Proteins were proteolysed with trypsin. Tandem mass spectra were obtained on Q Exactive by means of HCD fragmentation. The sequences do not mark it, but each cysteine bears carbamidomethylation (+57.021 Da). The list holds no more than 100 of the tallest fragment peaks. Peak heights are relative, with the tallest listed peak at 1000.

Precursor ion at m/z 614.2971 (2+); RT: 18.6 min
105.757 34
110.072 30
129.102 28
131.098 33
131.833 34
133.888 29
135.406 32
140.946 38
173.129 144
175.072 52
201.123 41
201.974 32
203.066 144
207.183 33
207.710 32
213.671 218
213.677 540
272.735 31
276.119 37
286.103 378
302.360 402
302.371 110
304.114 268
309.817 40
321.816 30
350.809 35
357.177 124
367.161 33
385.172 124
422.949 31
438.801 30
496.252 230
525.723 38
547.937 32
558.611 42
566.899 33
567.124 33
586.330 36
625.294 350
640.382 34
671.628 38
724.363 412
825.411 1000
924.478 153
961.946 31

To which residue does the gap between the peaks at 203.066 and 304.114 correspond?
Gap of 101.048 observed, consistent with residue mass 101.048 for threonine (T).

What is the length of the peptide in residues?
11 residues in total.

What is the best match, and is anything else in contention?
SDTVTVEYTGR, probability 99%

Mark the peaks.
173.129,TV-CO internal
175.072,a2
201.123,TV internal
203.066,b2
276.119,a3
286.103,b3-H2O
304.114,b3
385.172,b4-H2O
496.252,y4
625.294,y5
724.363,y6
825.411,y7
924.478,y8

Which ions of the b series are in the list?
b2 and b3.